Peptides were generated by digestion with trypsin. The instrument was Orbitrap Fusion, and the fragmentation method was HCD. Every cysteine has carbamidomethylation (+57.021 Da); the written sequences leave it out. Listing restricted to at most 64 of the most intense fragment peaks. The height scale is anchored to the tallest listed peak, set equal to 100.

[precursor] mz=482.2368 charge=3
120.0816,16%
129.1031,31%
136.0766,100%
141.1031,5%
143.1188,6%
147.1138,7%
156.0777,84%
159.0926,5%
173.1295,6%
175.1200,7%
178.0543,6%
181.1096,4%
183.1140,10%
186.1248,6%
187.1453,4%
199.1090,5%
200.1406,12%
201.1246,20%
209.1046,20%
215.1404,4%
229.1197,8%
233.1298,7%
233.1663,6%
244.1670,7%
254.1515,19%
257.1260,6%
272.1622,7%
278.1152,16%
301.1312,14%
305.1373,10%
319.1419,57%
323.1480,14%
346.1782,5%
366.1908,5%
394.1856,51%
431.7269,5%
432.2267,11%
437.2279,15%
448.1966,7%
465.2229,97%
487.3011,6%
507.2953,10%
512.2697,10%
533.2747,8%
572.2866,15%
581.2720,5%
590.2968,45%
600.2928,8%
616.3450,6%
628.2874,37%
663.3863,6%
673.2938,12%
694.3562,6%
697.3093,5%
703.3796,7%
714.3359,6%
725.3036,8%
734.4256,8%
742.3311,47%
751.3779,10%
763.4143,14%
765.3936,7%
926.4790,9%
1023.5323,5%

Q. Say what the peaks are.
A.
156.0777: y(1)
319.1419: y(2)
432.2267: y(3)
533.2747: y(4)
590.2968: y(5)
703.3796: y(6)
209.1046: b(2)
323.1480: b(3)
394.1856: b(4)
465.2229: b(5)
628.2874: b(6)
742.3311: b(7)
301.1312: y(2)-18
572.2866: y(5)-18
305.1373: b(3)-18
448.1966: b(5)-17
725.3036: b(7)-17
181.1096: a(2)
366.1908: a(4)
437.2279: a(5)
600.2928: a(6)
714.3359: a(7)
187.1453: internal TI-28
215.1404: internal TI
254.1515: internal IGT-18
257.1260: internal ANA
272.1622: internal IGT
278.1152: internal YN
136.0766: immonium Y

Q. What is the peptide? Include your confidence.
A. HANAAYNIGTIYH
Estimated confidence: 99%
Could also be: -

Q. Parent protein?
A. Uncharacterized protein (kustc0695, Q1PW29, Kuenenia stuttgartiensis), residues 325 to 337 (other genes whose proteins hold it: 1).

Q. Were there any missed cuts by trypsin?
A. No, none.